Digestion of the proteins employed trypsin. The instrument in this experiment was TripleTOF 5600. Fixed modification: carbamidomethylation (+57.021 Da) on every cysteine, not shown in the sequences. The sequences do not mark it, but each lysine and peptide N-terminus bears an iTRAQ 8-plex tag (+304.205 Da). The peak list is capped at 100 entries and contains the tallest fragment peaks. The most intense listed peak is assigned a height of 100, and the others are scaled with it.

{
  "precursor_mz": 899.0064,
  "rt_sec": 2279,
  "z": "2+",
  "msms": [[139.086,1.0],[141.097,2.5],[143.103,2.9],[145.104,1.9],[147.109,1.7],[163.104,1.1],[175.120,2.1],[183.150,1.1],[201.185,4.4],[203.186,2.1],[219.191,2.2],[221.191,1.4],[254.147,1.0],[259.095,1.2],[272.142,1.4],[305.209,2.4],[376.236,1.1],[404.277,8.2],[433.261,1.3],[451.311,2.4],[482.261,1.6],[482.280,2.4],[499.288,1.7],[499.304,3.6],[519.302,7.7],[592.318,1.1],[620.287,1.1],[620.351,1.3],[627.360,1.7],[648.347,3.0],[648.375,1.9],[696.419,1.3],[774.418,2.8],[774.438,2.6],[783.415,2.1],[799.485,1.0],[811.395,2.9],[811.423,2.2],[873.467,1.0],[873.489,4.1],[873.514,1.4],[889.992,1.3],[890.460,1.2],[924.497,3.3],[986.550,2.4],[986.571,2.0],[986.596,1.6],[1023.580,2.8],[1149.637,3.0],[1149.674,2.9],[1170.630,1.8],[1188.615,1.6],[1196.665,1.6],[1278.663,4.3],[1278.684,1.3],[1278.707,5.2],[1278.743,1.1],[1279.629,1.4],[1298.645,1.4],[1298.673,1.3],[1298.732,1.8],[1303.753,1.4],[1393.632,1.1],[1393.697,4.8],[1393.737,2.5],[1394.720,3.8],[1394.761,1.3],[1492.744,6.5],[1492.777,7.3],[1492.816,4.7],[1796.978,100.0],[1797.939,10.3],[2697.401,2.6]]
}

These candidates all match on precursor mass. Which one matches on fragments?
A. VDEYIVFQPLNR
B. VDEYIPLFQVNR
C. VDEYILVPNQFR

Answer: A

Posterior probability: 99%
Peak assignments: y1 175.120, whole tag 305.209, b1 404.277, y4-NH3 482.280, y4 499.304, b2 519.302, a3 620.351, y5 627.360, b3 648.347, y6 774.418, a4 783.415, b4 811.423, y7 873.489, precursor-H2O++ 889.992, b5 924.497, y8 986.571, b6 1023.580, y9 1149.637, b7 1170.630, y10 1278.684, b8 1298.673, y11 1393.697, precursor 1796.978